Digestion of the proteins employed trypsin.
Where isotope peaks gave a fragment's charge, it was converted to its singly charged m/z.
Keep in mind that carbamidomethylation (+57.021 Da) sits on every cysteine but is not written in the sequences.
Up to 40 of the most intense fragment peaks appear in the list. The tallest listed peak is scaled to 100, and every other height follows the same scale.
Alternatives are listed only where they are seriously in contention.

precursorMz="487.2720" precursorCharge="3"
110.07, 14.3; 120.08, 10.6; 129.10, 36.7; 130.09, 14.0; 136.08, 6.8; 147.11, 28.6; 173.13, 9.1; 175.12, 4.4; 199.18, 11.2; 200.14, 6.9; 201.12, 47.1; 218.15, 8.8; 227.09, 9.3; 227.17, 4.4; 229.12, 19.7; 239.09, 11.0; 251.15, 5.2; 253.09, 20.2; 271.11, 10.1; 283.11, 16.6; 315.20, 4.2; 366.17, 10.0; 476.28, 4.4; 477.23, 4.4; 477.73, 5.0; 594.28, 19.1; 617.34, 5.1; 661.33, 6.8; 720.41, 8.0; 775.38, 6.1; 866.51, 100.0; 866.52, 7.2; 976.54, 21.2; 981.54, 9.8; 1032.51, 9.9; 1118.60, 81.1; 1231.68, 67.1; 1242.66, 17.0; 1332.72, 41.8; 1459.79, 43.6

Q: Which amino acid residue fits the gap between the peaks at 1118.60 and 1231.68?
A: Spacing 113.08 -> leucine or isoleucine (L/I), residue mass 113.08.

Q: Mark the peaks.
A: [(147.11, "y1 +K"), (218.15, "y2 +A"), (866.52, "y9"), (981.54, "y10 +D"), (1118.60, "y11 +H"), (1231.68, "y12 +I"), (229.12, "b2 +DI"), (594.28, "b5 +IHD"), (1032.51, "b10"), (1242.66, "b12 +PL"), (129.10, "y1-H2O"), (130.09, "y1-NH3"), (200.14, "y2-H2O"), (201.12, "a2"), (1459.79, "parent"), (199.18, "internal II-CO"), (227.17, "internal II"), (251.15, "internal IH"), (253.09, "internal HD"), (366.17, "internal IHD"), (110.07, "imm H")]

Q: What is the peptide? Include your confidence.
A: DIIHDPGRGAPLAK
Estimated probability: 99%
Also possible: none close